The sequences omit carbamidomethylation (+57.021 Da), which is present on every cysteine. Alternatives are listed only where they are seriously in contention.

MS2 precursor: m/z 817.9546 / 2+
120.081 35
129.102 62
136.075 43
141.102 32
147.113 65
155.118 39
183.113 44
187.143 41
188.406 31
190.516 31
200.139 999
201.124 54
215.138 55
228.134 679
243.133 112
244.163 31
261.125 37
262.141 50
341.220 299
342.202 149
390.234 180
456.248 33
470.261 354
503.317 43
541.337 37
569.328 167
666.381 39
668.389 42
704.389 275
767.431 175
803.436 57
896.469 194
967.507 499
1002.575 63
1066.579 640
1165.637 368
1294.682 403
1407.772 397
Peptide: NILEVVAETYIKDK
Posterior probability: 0.99
Next best: n/a
Formula: C74H123N17O24 | Precursor error: +1.2 ppm | Intensity explained: 92%
Ion assignments: 129.102 y1-18, 136.075 immonium Y, 147.113 y1, 200.139 a2, 215.138 internal LE-28, 228.134 b2, 243.133 internal LE, 262.141 y2, 341.220 b3, 342.202 internal LEV, 390.234 y3, 470.261 b4, 503.317 y4, 541.337 a5, 569.328 b5, 666.381 y5, 668.389 b6, 704.389 y12(2+), 767.431 y6, 896.469 y7, 967.507 y8, 1066.579 y9, 1165.637 y10, 1294.682 y11, 1407.772 y12

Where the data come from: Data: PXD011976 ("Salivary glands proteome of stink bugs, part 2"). Sample organism: Nezara viridula. Recorded for this sample: material: salivary glands; sex and stage: mature female; extract: soluble protein extract, trypsin digest. Digest: trypsin. Instrument = Q Exactive Plus.